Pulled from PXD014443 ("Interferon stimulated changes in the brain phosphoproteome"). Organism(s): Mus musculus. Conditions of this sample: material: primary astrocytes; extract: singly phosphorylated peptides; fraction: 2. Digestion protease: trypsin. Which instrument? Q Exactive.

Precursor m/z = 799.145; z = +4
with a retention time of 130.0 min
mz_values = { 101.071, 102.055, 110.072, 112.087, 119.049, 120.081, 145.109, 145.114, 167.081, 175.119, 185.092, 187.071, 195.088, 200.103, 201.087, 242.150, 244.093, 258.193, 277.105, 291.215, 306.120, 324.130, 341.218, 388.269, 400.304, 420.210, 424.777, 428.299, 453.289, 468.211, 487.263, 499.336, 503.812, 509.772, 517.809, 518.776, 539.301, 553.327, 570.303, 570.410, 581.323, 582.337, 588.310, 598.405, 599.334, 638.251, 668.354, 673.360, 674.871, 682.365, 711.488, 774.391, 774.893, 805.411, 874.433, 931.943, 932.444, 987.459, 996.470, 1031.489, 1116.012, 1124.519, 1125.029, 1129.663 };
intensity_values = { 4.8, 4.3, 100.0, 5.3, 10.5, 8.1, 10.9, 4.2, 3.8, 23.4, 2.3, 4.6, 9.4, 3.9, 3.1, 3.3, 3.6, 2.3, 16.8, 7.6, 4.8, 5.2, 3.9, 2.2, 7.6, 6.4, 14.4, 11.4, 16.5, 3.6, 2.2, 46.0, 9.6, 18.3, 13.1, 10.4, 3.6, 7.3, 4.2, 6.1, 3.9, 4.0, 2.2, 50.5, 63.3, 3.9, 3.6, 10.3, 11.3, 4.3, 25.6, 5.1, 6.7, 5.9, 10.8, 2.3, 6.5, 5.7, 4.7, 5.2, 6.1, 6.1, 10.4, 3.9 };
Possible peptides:
1. [+144.1021]-LGIAVIHGEAQDAESDLVDGRHS[+79.9663]PPMVR (0.98)
Elemental formula: C130[13C]3H218N40[15N]O46PS
Matched intensity: 80%
Precursor neutral mass: 3192.551 Da
Identified fragments:
  101.071 Imm-Q
  102.055 Imm-E
  110.072 Imm-H
  112.087 Imm-R-NH3
  145.109 cleaved tag
  175.119 y1
  187.071 internal-GE
  195.088 internal-HG
  200.103 internal-AQ
  201.087 internal-EA
  242.150 internal-GIA
  244.093 internal-QD
  258.193 b1
  306.120 internal-HGE-H2O
  324.130 internal-HGE
  341.218 internal-GIAV
  400.304 a3
  424.777 b7++
  428.299 b3
  453.289 b8++
  499.336 b4
  509.772 y9-H3PO4++
  517.809 b9++
  553.327 b10++
  570.410 a5
  598.405 b5
  599.334 y5
  668.354 y6-H3PO4
  673.360 y12-H3PO4++
  674.871 b12++
  711.488 b6
  774.391 y14-H3PO4++
  774.893 y14-H3PO4++ iso1
  805.411 y7-H3PO4
  874.433 y16-H3PO4++
  931.943 y17-H3PO4++
  1031.489 y19-H3PO4++
  1124.519 y21-H3PO4++
  1125.029 y21-H3PO4++ iso1